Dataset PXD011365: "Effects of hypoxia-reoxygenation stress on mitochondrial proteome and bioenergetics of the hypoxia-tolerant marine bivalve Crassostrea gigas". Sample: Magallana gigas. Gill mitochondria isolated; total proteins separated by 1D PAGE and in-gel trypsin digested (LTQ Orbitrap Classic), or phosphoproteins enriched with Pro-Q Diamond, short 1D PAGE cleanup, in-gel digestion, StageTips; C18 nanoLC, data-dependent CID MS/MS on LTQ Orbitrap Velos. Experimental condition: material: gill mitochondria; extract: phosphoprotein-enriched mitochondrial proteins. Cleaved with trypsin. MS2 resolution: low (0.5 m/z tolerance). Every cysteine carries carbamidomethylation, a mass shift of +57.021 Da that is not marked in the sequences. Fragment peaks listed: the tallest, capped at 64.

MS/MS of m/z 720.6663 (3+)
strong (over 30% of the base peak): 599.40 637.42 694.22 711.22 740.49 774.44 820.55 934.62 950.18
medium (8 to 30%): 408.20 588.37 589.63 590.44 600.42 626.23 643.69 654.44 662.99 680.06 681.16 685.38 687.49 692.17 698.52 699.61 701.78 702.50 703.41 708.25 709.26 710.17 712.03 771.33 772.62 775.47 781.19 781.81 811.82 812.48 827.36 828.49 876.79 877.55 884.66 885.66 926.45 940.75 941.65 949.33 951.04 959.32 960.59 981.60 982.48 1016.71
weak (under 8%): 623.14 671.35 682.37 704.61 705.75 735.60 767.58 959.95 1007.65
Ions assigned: y5 599.40, y6 698.52, y7 812.48, y12(2+) 692.17, y13(2+) 740.49, y14(2+) 820.55, y16(2+) 934.62, b3 408.20, b5 681.16, y5 iso1 600.42
Suggested sequence: YEDICPSTHNMNVPLVDR
Assignment confidence: strong, 90%
Formula: C91H142N26O31S2; Theoretical neutral mass: 2158.9776 Da; Mass error: -0.2 ppm; Matched intensity: 28%; Backbone bonds with an ion: 8 of 17; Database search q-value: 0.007; Order taken from the database: Y1-E2, S7-M11, P14-R18